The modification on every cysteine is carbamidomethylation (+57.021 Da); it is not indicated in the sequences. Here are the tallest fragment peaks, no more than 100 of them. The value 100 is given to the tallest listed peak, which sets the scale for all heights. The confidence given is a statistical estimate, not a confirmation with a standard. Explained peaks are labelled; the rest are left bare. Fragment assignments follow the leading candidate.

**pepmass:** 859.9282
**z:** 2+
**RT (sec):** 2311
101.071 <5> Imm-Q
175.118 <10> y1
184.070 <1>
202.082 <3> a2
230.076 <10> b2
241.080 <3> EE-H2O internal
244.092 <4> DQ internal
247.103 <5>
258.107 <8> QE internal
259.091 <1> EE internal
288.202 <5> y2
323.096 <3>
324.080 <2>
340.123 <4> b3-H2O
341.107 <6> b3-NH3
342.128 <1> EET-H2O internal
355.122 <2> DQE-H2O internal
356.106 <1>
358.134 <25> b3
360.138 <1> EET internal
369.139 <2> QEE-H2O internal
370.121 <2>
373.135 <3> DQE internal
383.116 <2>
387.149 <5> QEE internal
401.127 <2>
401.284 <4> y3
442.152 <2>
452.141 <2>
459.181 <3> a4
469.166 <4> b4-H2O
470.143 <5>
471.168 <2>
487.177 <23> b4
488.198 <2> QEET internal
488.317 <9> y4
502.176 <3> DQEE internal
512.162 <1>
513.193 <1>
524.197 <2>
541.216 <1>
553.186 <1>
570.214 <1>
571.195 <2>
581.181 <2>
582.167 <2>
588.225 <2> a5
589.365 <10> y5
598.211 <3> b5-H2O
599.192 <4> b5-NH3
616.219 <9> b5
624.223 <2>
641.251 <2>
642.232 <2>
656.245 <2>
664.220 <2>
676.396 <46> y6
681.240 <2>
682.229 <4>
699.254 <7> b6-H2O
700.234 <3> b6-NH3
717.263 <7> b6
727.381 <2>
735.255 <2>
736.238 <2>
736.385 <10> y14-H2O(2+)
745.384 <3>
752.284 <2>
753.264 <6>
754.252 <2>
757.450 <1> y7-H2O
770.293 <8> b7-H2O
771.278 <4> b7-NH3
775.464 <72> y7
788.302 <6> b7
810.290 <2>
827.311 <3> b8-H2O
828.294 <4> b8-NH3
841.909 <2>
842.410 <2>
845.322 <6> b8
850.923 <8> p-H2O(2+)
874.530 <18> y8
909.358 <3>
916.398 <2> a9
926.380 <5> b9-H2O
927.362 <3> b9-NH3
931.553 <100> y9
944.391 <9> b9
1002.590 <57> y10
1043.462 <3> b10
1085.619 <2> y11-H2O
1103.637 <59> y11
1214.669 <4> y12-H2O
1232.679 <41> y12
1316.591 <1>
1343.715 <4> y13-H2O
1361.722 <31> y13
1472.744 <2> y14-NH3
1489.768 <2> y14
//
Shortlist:
- NDQEETAGVVSTSLIR (0.99)
Mods: none | Molecular formula: C70H119N21O29 | Precursor error: -3.7 ppm | Intensity explained: 89% | Measured neutral mass: 1717.842 Da

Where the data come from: Fragmentation was carried out by HCD. Source: synthetic peptides.